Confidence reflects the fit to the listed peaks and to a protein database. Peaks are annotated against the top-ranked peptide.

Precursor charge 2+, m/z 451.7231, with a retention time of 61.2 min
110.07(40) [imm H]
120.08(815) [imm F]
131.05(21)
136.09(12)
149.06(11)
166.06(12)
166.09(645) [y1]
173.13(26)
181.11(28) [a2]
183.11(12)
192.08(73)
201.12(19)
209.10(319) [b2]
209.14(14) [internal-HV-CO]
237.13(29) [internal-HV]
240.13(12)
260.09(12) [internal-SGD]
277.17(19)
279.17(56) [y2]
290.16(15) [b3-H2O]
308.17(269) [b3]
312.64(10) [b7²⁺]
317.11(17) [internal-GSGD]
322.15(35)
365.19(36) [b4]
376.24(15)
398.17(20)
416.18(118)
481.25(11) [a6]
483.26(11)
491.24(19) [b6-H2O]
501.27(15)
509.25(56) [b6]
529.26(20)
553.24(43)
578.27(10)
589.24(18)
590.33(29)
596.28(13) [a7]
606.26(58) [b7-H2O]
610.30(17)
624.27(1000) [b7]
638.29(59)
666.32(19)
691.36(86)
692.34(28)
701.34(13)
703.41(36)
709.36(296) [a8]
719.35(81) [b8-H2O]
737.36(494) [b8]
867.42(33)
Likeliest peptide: AHVGSGDLF (99%)
Mods: none
Elemental formula: C40H59N11O13
Calculated mass: 901.4294 Da
Precursor error: +2.5 ppm
Intensity explained: 84%
Cleavages seen: 6 of 8
Neutral mass: 901.432 Da
Order not fixed by the main ion series: A1-H2, S5-G6

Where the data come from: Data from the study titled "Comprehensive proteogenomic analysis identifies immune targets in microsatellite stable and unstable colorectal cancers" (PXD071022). Sample: Homo sapiens. Sample conditions: material: primary tumor tissue (colon); clinical group: colorectal adenocarcinoma; extract: HLA class I peptides (W6/32 immunoprecipitation). Undigested sample; no protease applied. Recorded on Orbitrap Ascend.